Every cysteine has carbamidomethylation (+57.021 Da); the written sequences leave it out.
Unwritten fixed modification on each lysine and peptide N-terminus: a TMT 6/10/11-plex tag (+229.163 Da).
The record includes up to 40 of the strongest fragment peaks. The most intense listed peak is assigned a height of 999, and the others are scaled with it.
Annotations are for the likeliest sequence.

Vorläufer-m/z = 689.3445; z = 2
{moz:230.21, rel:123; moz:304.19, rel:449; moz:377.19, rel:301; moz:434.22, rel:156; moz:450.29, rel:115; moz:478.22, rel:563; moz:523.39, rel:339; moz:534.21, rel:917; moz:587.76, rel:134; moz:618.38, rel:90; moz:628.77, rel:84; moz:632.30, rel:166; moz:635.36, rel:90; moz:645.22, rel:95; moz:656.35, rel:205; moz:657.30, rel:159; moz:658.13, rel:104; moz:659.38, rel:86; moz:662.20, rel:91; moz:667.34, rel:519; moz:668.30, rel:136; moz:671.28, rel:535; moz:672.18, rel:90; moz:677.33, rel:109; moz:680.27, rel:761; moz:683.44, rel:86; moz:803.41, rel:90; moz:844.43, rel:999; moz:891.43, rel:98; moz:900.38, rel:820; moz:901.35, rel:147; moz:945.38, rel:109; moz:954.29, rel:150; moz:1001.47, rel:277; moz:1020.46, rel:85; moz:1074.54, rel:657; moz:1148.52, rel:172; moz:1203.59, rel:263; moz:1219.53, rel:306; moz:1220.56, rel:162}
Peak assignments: 304.19 (y2) | 534.21 (y4) | 803.41 (y7) | 900.38 (y8) | 1001.47 (y9) | 377.19 (b1) | 478.22 (b2) | 632.30 (b4) | 844.43 (b6) | 945.38 (b7) | 1074.54 (b8) | 1203.59 (b9) | 450.29 (a2) | 680.27 (parent-H2O^2) | 901.35 (y8 iso1)
Candidates, best first:
* FTPGPDTEER	almost certain
Formula: C57[13C]4H93N14[15N]O21
Bonds covered: 8 of 9
From protein: Thiamine-triphosphatase (Thtpa, Q8CGV7)
Organism: Rattus norvegicus
Precursor neutral mass: 1376.674 Da

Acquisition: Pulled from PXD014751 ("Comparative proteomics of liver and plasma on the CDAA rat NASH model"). Origin (species): Rattus norvegicus. Recorded for this sample: strain: Han Wistar (RjHan:WI); time: 12 weeks on diet; diet: CDAA and CSAA animals mixed in one TMT plex. Protein digestion was performed with trypsin. The measurements used Orbitrap Fusion Lumos as the mass spectrometer and CID for fragmentation. Fragments were measured at unit resolution, so match them within 0.5 m/z.